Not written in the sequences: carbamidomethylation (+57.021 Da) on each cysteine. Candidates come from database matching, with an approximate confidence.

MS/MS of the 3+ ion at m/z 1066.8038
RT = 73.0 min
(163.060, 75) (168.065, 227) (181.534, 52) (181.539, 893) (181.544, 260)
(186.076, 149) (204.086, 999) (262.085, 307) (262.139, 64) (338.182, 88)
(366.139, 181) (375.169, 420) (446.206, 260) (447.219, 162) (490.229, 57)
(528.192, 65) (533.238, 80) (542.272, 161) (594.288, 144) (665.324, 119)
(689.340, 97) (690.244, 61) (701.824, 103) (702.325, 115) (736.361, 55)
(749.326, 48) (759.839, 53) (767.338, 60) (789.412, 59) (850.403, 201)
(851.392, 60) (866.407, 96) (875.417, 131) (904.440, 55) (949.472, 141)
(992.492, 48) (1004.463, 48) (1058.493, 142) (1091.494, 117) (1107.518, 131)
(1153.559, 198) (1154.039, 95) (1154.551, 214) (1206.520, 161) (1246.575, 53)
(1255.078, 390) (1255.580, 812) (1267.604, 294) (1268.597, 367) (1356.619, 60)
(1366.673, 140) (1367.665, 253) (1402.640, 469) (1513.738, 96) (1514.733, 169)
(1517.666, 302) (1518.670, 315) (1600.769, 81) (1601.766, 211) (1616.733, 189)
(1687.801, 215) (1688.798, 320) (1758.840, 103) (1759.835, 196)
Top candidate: FLN[+892.3172]DSIVDPVDSEWFGFYR
Confidence: fairly high
Molecular formula: C143H204N26O57; Monoisotopic mass: 3197.3864 Da; Error: +1.0 ppm; Share of listed intensity explained: 44%; Cleavages seen: 11 of 18; Source protein: Palmitoyl-protein thioesterase 1 (PPT1, P50897); Position in protein: 230-248; Species: Homo sapiens
Interpreted peaks: 168.065: HexNAc-2H2O; 186.076: HexNAc-H2O; 204.086: HexNAc; 338.182: y2; 366.139: HexHexNAc; 490.229: b4; 528.192: Hex2HexNAc; 542.272: y4; 689.340: y5; 701.824: y11²⁺; 702.325: y11²⁺ isotope; 789.412: b7; 875.417: y6; 904.440: b8; 1004.463: y7; 1091.494: y8; 1206.520: y9; 1255.078: Y1²⁺; 1255.580: Y1²⁺ isotope; 1356.619: Y2²⁺; 1402.640: y11; 1517.666: y12; 1518.670: Y4²⁺; 1616.733: y13

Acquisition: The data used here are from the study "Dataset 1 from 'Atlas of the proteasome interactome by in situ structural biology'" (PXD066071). Sample species: Homo sapiens. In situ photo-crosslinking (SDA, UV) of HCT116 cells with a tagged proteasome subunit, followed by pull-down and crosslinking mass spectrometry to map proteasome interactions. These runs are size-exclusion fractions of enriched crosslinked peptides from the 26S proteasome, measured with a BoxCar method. The sample: treatment: in situ SDA crosslinking with UV; fraction: SEC fraction 7. The protein sample was treated with trypsin for digestion. Which instrument? Orbitrap Eclipse.